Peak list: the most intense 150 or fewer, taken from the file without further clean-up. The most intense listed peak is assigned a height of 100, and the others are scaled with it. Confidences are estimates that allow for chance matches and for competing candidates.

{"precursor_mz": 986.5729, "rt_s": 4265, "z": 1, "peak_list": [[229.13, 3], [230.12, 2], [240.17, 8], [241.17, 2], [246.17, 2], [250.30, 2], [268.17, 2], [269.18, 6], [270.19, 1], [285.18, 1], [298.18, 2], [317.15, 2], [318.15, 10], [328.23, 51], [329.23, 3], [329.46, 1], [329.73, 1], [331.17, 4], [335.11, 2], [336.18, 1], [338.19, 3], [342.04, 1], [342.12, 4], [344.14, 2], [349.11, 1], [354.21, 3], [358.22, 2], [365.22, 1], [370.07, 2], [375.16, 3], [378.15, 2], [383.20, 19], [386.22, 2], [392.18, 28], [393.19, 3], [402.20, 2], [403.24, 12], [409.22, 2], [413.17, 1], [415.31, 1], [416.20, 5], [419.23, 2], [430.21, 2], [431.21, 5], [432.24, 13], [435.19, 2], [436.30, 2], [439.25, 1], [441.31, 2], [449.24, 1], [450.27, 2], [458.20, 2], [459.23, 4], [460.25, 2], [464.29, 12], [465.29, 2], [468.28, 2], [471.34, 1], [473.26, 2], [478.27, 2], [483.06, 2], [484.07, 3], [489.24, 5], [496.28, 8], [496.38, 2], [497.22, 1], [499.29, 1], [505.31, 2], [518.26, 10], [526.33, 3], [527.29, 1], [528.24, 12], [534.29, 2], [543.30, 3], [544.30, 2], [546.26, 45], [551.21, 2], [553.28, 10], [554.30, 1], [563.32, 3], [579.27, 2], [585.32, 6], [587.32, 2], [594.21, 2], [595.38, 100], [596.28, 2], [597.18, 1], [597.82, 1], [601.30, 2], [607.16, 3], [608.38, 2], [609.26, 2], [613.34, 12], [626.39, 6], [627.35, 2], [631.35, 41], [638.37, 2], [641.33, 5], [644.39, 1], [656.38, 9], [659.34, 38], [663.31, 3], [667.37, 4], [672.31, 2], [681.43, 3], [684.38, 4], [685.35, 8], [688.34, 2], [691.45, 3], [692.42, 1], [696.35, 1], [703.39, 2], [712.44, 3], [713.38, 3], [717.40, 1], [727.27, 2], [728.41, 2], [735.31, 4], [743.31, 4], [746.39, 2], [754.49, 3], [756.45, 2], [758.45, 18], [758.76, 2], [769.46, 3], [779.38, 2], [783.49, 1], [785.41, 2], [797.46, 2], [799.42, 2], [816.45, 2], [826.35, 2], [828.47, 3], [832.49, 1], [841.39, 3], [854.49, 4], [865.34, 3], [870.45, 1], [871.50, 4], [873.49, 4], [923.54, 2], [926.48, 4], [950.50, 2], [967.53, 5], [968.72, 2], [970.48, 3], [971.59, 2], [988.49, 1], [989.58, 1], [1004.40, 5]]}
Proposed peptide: DLYPGIPVI
Estimated probability: 99%
Lower-ranked matches: none in contention
Elemental formula: C48H75N9O13
Explained intensity: 49%
Cleavages seen: 5 of 8
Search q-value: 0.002
Source protein: 2',5'-phosphodiesterase 12 (PDE12, Q6L8Q7)
Protein positions: 484-492
Protein's organism: Homo sapiens
Neutral mass: 985.566 Da
What each peak is:
595.38	y6
328.23	y3
546.26	b5
631.35	a6
659.34	b6
392.18	b3
758.45	y7
528.24	b5-H2O
464.29	internal PGIPV
518.26	a5
641.33	b6-H2O
489.24	b4
393.19	b3 isotope
329.23	y3 isotope
268.17	internal PGI
441.31	y4
465.29	internal PGIPV isotope
365.22	internal PGIP

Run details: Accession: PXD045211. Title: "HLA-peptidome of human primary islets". Sample species: Homo sapiens. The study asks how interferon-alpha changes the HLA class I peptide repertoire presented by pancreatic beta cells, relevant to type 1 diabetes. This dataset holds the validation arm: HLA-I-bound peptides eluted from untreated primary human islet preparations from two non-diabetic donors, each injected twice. Sample details: material: pancreatic islets; clinical group: non-diabetic donor; treatment: none (untreated); extract: HLA class I-bound peptides (W6/32 immunoprecipitation). The peptides were measured without protease digestion. The instrument in this experiment was timsTOF SCP.